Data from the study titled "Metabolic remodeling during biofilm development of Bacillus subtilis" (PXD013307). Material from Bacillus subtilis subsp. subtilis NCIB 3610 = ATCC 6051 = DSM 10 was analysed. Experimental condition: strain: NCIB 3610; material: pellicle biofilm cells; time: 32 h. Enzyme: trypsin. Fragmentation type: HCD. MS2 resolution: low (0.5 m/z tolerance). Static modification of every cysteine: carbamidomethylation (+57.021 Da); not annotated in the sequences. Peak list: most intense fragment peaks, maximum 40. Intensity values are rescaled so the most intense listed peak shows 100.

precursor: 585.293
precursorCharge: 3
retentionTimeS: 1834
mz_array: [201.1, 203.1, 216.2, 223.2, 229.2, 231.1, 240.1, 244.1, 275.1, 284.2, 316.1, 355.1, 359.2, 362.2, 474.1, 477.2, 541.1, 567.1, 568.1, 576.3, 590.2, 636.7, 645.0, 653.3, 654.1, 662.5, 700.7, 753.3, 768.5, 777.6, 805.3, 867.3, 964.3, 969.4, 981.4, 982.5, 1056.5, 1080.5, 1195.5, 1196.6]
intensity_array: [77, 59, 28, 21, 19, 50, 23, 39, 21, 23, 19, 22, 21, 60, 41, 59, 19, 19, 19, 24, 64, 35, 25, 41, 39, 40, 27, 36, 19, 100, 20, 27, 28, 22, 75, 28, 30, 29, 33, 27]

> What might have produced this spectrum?
TVTEQDVNNYLDSKK
Confidence: 0.99
Other contenders: none close

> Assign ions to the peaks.
275.1	y2
362.2	y3
477.2	y4
590.2	y5
753.3	y6
867.3	y7
981.4	y8
1080.5	y9
1195.5	y10
662.5	y11(2+)
777.6	y13(2+)
201.1	b2
216.2	b4(2+)
964.3	y8-NH3
768.5	y13-H2O(2+)
541.1	b5-H2O or y9(2+)
982.5	y8+i
1196.6	y10+i

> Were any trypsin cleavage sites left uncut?
It contains 1, located after K14.